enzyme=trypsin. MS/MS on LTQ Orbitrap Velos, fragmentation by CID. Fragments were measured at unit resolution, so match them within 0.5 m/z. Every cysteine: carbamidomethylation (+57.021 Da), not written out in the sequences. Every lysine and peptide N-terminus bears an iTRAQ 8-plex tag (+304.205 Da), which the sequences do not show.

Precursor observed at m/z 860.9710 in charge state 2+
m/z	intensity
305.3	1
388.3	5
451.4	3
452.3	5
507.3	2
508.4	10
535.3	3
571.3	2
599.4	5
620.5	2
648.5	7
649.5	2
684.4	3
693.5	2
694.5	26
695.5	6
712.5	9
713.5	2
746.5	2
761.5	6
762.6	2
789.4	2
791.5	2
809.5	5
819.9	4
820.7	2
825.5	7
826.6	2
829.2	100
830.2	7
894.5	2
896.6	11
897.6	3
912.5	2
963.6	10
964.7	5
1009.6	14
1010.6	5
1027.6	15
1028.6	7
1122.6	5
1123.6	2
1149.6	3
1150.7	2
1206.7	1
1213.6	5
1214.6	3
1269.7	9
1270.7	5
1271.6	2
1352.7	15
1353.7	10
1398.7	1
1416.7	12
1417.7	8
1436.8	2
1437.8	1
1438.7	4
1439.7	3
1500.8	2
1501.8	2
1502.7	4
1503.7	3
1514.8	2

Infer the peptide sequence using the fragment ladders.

Precursor m/z = 860.9710, charge = 2+, neutral mass = 1719.927 Da.

Take water plus a proton (19.018) as the start and read the y series from the C-terminus:
y1 451.4: +432.4 = K(+304.21)
y2 508.4: +57.0 = G
y 809.5: +301.1 = a mass that would fit D + W
y 896.6: +87.1 = S
y 1009.6: +113.0 = L/I
y 1122.6: +113.0 = L/I
y 1269.7: +147.1 = F
Spacing between the final y ion and MH+: 451.2 = possibly F, or M(+15.99), after taking off the terminal +304.21

Series: b; read from: N-terminus; start: a proton (1.007):
b1 452.3: +451.3 = possibly F, or M(+15.99), after taking off the terminal +304.21
b2 599.4: +147.1 = F
b3 712.5: +113.1 = L/I
b4 825.5: +113.0 = L/I
b5 912.5: +87.0 = S
b6 1027.6: +115.1 = D
b 1213.6: +186.0 = a mass that would fit W, or A + D, or E + G, or S + V
b 1270.7: +57.1 = G
End of the b ladder to MH+ - H2O: 432.2 = K(+304.21)

Together the steps give [gap 451.3]FLLSD[gap 186.0]GK, with each open stretch written as its mass. Mass does not tell L from I, so L stands for either.

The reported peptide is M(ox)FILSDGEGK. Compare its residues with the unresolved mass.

The gap of 451.3 is (itraq8)-M(ox), calculated 451.241.
The gap of 186.0 is GE, calculated 186.064.
Whole peptide: calculated 1719.933 Da, measured 1719.927.

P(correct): 99%
Ions assigned:
451.4 → y1
452.3 → b1
508.4 → y2
571.3 → a2
599.4 → b2
684.4 → a3
694.5 → y4 or b3-H2O
712.5 → b3
713.5 → b3 M+1
791.5 → y5-H2O
809.5 → y5
825.5 → b4
826.6 → b4 M+1
894.5 → b5-H2O
896.6 → y6
897.6 → y6 M+1
912.5 → b5
1009.6 → y7
1027.6 → b6
1028.6 → b6 M+1
1122.6 → y8
1123.6 → y8 M+1
1213.6 → b8
1214.6 → b8 M+1
1269.7 → y9
1270.7 → b9
1271.6 → b9 M+1